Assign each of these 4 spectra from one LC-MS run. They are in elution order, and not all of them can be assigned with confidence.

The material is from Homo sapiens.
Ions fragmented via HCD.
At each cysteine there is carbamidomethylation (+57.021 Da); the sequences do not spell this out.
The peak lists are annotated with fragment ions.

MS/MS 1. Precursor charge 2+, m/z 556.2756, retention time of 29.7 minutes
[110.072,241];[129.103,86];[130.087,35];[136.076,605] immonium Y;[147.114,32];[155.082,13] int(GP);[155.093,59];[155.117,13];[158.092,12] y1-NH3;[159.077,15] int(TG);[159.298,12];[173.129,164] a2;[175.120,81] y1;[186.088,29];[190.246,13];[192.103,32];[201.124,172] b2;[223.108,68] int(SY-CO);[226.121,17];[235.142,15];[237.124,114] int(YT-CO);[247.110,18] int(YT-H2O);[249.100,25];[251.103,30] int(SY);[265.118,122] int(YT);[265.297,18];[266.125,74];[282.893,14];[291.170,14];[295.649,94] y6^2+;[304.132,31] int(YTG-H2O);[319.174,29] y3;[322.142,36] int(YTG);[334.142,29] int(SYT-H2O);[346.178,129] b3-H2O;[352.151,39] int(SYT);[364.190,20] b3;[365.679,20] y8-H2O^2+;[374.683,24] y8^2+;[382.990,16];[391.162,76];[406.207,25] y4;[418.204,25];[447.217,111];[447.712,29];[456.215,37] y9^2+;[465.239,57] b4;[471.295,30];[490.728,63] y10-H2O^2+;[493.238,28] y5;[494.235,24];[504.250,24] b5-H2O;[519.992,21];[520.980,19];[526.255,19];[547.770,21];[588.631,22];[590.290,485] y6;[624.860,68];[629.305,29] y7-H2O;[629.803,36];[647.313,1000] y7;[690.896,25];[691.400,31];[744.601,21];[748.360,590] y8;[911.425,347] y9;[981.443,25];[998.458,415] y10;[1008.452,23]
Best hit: ISYTGPSSSGR (prob. 99%)
Modified residues: none | Explained intensity: 78% | Bond coverage: 9 of 10

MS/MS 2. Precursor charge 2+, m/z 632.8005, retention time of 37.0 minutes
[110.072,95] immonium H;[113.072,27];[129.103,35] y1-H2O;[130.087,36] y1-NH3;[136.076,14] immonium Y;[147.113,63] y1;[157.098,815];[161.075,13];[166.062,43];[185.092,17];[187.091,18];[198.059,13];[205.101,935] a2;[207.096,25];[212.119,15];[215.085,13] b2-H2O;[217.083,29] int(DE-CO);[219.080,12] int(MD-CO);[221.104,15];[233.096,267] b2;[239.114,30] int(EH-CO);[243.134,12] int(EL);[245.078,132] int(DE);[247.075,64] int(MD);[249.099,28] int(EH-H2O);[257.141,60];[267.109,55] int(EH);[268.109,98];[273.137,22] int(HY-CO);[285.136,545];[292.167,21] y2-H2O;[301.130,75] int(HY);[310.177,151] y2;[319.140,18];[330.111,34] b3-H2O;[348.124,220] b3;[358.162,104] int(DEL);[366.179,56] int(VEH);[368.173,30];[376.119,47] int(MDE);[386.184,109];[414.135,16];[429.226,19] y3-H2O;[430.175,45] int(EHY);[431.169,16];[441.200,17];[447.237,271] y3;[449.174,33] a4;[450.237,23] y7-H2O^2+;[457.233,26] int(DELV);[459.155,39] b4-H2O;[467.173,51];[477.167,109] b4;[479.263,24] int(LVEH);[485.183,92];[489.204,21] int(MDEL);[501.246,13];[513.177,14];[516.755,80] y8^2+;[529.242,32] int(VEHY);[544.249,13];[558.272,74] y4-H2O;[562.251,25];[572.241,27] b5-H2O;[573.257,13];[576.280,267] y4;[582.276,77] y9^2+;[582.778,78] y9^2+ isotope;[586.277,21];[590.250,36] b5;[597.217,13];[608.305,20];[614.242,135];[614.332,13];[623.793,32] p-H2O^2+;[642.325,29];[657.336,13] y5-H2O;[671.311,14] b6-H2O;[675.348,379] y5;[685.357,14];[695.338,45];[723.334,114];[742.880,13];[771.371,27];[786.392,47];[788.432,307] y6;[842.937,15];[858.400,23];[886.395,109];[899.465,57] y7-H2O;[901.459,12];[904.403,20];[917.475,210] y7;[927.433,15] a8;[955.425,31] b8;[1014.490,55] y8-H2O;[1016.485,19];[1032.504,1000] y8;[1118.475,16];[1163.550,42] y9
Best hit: TMDELVEHYK (prob. 99%)
Modified residues: none | Explained intensity: 68% | Bond coverage: 9 of 9

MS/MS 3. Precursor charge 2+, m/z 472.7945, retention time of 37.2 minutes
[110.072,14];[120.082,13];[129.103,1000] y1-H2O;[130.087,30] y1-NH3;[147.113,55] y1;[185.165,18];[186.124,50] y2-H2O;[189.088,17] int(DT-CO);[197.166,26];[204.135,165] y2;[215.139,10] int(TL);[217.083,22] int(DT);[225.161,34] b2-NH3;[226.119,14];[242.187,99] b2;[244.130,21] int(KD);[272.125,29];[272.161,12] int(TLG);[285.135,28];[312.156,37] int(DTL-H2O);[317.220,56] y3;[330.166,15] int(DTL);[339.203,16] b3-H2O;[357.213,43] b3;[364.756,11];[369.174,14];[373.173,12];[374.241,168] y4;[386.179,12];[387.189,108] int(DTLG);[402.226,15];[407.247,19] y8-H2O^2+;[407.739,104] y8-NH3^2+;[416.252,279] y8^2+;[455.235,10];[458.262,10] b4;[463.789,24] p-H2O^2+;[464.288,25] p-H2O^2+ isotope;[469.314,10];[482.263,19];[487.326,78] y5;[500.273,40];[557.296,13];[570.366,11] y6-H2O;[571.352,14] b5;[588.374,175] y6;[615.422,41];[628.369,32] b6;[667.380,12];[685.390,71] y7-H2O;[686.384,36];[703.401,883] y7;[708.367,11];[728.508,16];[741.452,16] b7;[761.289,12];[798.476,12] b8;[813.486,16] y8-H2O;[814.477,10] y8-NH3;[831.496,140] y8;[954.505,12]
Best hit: LKDTLGLGK (prob. 50%) or LKDTLGIGK (prob. 50%)
Leucine and isoleucine cannot be told apart here.

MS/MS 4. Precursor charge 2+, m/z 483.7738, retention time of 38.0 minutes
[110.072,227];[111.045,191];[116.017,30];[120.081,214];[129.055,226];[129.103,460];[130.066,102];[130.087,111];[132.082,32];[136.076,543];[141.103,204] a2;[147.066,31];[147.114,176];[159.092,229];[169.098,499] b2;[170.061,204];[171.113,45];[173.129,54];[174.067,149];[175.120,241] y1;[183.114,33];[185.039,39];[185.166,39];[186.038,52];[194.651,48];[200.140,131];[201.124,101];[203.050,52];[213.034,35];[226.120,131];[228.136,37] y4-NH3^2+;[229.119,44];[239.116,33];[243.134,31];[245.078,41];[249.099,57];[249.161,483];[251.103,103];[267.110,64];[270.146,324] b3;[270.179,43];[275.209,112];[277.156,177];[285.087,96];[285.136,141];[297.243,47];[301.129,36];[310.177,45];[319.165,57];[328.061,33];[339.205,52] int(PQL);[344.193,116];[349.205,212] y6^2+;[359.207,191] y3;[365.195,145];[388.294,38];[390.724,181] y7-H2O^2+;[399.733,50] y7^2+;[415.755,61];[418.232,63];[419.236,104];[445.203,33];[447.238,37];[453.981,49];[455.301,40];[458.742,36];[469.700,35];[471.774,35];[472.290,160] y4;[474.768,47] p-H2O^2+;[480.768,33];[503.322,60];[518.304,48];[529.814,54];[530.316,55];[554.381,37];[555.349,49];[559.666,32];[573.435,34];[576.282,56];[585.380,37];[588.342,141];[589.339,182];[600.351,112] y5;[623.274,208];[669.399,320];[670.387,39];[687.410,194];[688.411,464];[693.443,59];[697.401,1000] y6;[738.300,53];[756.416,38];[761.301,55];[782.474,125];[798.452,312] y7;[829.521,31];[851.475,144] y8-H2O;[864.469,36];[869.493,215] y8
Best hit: PATPQLPSR (prob. 99%)
Modified residues: none | Explained intensity: 32% | Bond coverage: 7 of 8
Apparently also in the isolation window: LYVAVVGDK, charge 2, m/z 482.28; its peaks: y1 147.11, b2 277.16, y3 319.17, y4 418.23, y6 588.34, y7 687.41